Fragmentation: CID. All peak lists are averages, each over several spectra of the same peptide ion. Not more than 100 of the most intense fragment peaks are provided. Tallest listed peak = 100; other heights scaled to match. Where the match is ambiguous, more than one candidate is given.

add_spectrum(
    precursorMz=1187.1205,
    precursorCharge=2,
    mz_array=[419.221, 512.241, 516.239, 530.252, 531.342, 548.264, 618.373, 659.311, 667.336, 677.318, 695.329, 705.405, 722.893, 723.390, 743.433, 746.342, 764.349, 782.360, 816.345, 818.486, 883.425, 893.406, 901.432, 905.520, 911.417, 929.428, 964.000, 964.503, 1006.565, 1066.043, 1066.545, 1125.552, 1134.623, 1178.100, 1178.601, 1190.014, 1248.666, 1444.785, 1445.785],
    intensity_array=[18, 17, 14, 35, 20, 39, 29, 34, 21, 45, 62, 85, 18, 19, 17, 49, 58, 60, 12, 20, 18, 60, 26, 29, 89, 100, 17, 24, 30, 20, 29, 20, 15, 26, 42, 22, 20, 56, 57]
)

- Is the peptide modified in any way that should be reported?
  No, nothing to report.

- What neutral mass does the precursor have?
  (m/z − 1.00728) × 2 = 2372.226 Da.

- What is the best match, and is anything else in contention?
  ELGFTFSFPVNQTSISSGTLIK (secure, 99%)

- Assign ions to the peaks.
  419.221 -> int. LGFT; 530.252 -> b5-H2O; 531.342 -> y5; 548.264 -> b5; 618.373 -> y6; 667.336 -> a6; 677.318 -> b6-H2O; 695.329 -> b6; 705.405 -> y7; 722.893 -> y14²⁺; 723.390 -> y14²⁺+i; 764.349 -> b7-H2O; 782.360 -> b7; 818.486 -> y8; 901.432 -> a8; 905.520 -> y9; 911.417 -> b8-H2O; 929.428 -> b8; 964.000 -> y18²⁺; 964.503 -> y18²⁺+i; 1006.565 -> y10; 1066.043 -> y20²⁺; 1066.545 -> y20²⁺+i; 1125.552 -> b10; 1134.623 -> y11; 1178.100 -> parent-H2O²⁺; 1178.601 -> parent-NH3²⁺; 1248.666 -> y12; 1444.785 -> y14; 1445.785 -> y14+i

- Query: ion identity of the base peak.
  You are looking at b8 at m/z 929.428, which corresponds to the first 8 residues (ELGFTFSF), charge 1+.